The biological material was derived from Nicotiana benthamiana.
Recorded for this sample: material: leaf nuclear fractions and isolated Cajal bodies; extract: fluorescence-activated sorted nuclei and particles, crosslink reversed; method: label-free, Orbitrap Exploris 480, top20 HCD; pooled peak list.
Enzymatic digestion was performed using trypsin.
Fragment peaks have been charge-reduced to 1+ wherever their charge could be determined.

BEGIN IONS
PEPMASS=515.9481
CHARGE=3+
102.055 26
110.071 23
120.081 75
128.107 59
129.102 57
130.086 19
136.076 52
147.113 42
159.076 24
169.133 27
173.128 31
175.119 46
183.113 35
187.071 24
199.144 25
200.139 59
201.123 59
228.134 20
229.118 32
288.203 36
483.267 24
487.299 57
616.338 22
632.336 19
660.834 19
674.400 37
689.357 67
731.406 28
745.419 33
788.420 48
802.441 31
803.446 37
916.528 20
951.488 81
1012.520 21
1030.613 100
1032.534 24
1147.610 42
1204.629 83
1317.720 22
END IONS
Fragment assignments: 136.076 is imm. Y, 175.119 is y(1), 201.123 is a(2), 229.118 is b(2), 487.299 is y(4), 788.420 is y(7), 951.488 is y(8), 1147.610 is y(10), 1204.629 is y(11), 1317.720 is y(12)
Top hit: IDIGPVYSVDPSKR
Confidence in the match: 95%
Mods: none; Elemental formula: C69H112N18O22; Monoisotopic mass: 1544.8199 Da; Explained intensity: 33%; Residues whose order the peaks leave open: I1-D2, P5-V6, S8-D10, P11-K13